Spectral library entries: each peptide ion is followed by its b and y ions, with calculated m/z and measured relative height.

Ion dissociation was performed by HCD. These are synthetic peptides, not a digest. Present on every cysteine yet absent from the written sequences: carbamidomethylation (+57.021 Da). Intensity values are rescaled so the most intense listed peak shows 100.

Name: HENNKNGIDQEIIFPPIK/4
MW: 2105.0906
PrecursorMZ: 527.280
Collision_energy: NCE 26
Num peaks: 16
147.113 15 y1
260.197 15 y2
301.189 11 y5^2
357.250 9 y3
427.194 6 b11^3
454.223 5 b8^2
454.302 85 y4
511.736 7 b9^2
575.765 30 b10^2
601.371 65 y5
640.287 100 b11^2
696.829 49 b12^2
714.455 77 y6
742.411 12 y13^2
753.371 15 b13^2
827.539 17 y7

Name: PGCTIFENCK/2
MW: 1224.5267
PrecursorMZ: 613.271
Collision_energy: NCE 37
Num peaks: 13
147.113 40 y1
155.081 74 b2
307.143 100 y2
315.112 69 b3
416.160 34 b4
421.186 83 y3
529.244 8 b5
550.229 47 y4
697.297 93 y5
810.381 28 y6
911.429 19 y7
1071.460 12 y8
1128.481 39 y9

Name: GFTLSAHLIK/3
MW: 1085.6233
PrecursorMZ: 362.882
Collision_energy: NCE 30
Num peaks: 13
147.113 29 y1
187.144 100 y3^2
205.097 12 b2
255.674 4 y4^2
260.197 6 y2
291.192 1 y5^2
334.708 11 y6^2
373.281 9 y3
391.250 5 y7^2
510.340 12 y4
581.377 10 y5
668.409 61 y6
781.493 4 y7

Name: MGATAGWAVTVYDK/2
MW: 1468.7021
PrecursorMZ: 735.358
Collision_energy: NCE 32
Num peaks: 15
147.113 33 y1
189.069 62 b2
260.106 56 b3
262.140 29 y2
361.154 7 b4
425.203 62 y3
524.271 32 y4
625.319 68 y5
724.388 34 y6
795.425 76 y7
981.504 37 y8
1038.526 100 y9
1109.563 48 y10
1210.610 28 y11
1338.669 7 y13

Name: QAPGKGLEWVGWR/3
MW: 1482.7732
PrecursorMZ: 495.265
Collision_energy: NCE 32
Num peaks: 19
175.119 18 y1
200.103 10 b2
259.148 4 y4^2
352.187 2 y5^2
361.198 7 y2
418.220 100 y3
484.253 1 b9^2
517.288 53 y4
539.294 2 b6
565.809 14 y9^2
594.320 12 y10^2
642.846 63 y11^2
678.365 3 y12^2
703.367 45 y5
832.410 22 y6
945.494 7 y7
1002.516 29 y8
1130.611 3 y9
1187.632 5 y10

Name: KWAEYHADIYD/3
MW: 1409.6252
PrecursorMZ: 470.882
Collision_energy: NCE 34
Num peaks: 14
134.045 55 y1
297.108 5 y2
315.182 2 b2
386.219 1 b3
408.195 12 b6^2
443.714 6 b7^2
501.227 100 b8^2
515.261 2 b4
557.769 5 b9^2
678.325 3 b5
815.383 2 b6
886.421 1 b7
1001.448 5 b8
1114.532 1 b9

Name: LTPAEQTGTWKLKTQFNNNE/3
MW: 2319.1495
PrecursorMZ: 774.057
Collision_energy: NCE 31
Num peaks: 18
148.060 7 y1
215.139 100 b2
262.103 9 y2
376.146 4 y3
490.189 4 y4
607.314 3 b11^2
637.258 4 y5
790.397 1 y13^2
840.921 1 y14^2
904.950 1 y15^2
969.471 4 y16^2
994.459 3 y8
1004.990 4 y17^2
1053.516 20 y18^2
1107.543 3 y9
1235.638 2 y10
1421.717 1 y11
1579.786 1 y13

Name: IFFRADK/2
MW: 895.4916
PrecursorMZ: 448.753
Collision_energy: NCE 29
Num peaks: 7
147.113 65 y1
261.160 10 b2
392.211 20 y6^2
489.278 3 y4
636.346 86 y5
750.393 28 b6
783.415 100 y6

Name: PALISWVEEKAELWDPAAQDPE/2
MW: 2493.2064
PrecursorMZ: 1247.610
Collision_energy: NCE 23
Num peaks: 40
148.060 1 y1
169.097 9 b2
245.113 78 y2
282.181 25 b3
360.140 32 y3
395.265 19 b4
482.297 11 b5
488.199 21 y4
559.236 17 y5
630.273 2 y6
668.377 11 b6
727.326 100 y7
733.898 1 b13^2
767.445 15 b7
826.938 1 b14^2
842.353 56 y8
884.451 6 b15^2
896.488 9 b8
932.978 1 b16^2
968.496 5 b17^2
1004.015 8 b18^2
1025.530 11 b9
1028.432 22 y9
1068.044 11 b19^2
1125.557 28 b20^2
1141.516 12 y10
1153.625 12 b10
1174.084 1 b21^2
1224.662 11 b11
1270.559 3 y11
1341.596 2 y12
1353.705 26 b12
1466.789 25 b13
1469.691 3 y13
1598.733 3 y14
1652.868 38 b14
1727.776 6 y15
1767.895 41 b15
1826.844 3 y16
1935.985 3 b17

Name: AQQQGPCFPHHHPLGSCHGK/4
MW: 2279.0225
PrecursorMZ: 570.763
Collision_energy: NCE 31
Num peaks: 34
147.113 10 y1
200.103 88 b2
204.134 44 y2
328.162 17 b3
341.193 8 y3
428.211 59 y8^2
455.219 7 y12^3
456.220 9 b4
496.740 17 y9^2
504.242 4 y13^3
513.242 3 b5
557.586 2 y14^3
564.932 3 b15^3
565.270 28 y10^2
588.256 4 y5
589.937 42 y15^3
608.944 79 y16^3
633.799 17 y11^2
645.277 42 y6
647.286 8 b17^3
651.630 7 y17^3
682.325 100 y12^2
694.316 8 y18^3
713.315 3 b12^2
755.860 21 y13^2
758.361 16 y7
835.875 12 y14^2
855.414 87 y8
884.401 17 y15^2
912.912 49 y16^2
917.393 3 b8
970.426 11 b17^2
992.473 13 y9
1129.532 3 y10

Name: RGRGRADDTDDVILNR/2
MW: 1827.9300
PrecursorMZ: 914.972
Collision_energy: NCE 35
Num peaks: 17
175.119 66 y1
289.162 7 y2
370.231 7 b3
402.246 10 y3
442.726 11 b8^2
608.277 6 b11^2
614.398 93 y5
654.391 11 b6
729.425 100 y6
769.418 47 b7
827.916 34 b15^2
836.922 29 y15^2
884.445 28 b8
945.500 55 y8
1060.527 82 y9
1100.519 21 b10
1175.554 11 y10

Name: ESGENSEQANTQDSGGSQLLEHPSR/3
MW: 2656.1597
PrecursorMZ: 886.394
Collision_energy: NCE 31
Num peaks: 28
175.119 9 y1
217.082 8 b2
274.103 10 b3
359.204 100 y3
426.240 5 y7^2
496.263 64 y4
533.786 5 y9^2
625.305 41 y5
634.323 15 y12^2
691.837 13 y13^2
738.389 38 y6
755.866 9 y14^2
806.390 14 y15^2
851.473 22 y7
863.411 30 y16^2
898.930 38 y17^2
932.359 5 b9
962.959 23 y18^2
979.532 14 y8
1027.480 13 y19^2
1066.564 8 y9
1070.996 18 y20^2
1123.585 12 y10
1128.018 7 y21^2
1180.607 23 y11
1267.639 19 y12
1382.666 21 y13
1510.724 6 y14

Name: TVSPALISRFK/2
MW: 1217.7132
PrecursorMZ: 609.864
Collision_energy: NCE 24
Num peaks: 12
147.113 8 y1
201.123 20 b2
288.155 14 b3
294.181 8 y2
466.290 45 y8^2
509.806 100 y9^2
537.314 8 y4
650.398 11 y5
763.482 5 y6
834.520 3 y7
931.572 24 y8
1018.604 24 y9